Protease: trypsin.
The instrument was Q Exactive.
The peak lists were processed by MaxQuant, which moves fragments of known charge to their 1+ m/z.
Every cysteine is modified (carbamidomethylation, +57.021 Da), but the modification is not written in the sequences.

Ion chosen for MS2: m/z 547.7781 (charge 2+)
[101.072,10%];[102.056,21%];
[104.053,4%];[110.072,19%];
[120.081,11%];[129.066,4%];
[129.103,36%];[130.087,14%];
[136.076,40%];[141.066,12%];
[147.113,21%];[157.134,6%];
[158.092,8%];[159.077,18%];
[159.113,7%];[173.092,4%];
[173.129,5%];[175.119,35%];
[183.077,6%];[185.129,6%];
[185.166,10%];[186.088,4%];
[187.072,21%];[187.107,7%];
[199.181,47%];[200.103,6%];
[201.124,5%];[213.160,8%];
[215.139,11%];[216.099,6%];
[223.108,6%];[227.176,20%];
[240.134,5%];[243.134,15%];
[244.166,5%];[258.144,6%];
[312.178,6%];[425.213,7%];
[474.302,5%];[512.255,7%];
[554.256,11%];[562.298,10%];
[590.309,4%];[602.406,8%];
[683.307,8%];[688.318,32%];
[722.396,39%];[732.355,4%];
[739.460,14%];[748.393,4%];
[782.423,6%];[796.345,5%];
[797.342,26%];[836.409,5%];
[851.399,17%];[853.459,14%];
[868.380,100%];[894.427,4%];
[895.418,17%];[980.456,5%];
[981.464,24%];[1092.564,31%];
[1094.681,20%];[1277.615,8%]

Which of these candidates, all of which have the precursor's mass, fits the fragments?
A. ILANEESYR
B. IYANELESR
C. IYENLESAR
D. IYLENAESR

A - ILANEESYR. b and y ions matched in the spectrum: 8 for A, 2 for B, 2 for C and 2 for D.

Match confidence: 0.99
Interpreted peaks:
175.119 → y1
425.213 → y3
554.256 → y4
683.307 → y5
797.342 → y6
868.380 → y7
981.464 → y8
227.176 → b2
158.092 → y1-NH3
199.181 → a2
102.056 → imm. E
136.076 → imm. Y